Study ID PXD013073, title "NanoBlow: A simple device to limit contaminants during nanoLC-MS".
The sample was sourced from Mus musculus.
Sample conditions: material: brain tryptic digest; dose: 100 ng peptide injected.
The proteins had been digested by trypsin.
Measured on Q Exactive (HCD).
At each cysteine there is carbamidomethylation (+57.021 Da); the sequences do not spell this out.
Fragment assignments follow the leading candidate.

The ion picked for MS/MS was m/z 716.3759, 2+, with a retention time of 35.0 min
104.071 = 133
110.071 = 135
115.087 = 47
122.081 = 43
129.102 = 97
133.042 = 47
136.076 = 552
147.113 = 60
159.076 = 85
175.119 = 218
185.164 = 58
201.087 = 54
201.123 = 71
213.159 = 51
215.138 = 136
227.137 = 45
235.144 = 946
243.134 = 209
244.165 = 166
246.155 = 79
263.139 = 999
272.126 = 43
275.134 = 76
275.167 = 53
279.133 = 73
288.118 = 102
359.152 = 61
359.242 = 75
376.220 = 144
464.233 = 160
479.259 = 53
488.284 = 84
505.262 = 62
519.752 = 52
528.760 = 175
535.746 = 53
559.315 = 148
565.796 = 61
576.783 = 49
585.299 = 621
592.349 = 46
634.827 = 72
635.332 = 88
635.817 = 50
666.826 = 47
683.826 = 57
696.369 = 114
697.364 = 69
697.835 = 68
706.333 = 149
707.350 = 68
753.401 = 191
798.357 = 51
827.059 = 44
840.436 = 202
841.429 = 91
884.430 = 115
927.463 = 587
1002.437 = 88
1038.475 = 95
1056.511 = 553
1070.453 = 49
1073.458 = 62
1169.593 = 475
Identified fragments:
y1 +R: 175.119
y2 +A: 246.155
y3 +L: 359.242
y4 +E: 488.284
y5 +A: 559.315
y6 +H: 696.369
y7 +G: 753.401
y8 +S: 840.436
y9 +S: 927.463
y9++: 464.233
y10 +E: 1056.511
y10++: 528.760
y11 +I: 1169.593
y11++: 585.299
y12++ +V: 634.827
b2 +YV: 263.139
b3 +I: 376.220
b4 +E: 505.262
y10-H2O++: 519.752
y11-NH3++: 576.783
a2: 235.144
precursor-H2O++: 707.350
internal-VI-CO: 185.164
internal-AE: 201.087
internal-VI: 213.159
internal-IE-CO: 215.138
internal-IE: 243.134
imm(H): 110.071
imm(Y): 136.076
y12++ isotope: 635.332
Possible sequences:
#1 YVIESSGHAELAR - highly likely
Theoretical neutral mass: 1430.7154 Da
Share of listed intensity explained: 75%
From protein: Synaptopodin (Synpo, Q8CC35)
Residues: 725-737
Taxon: Mus musculus
Stretches of unproven order: none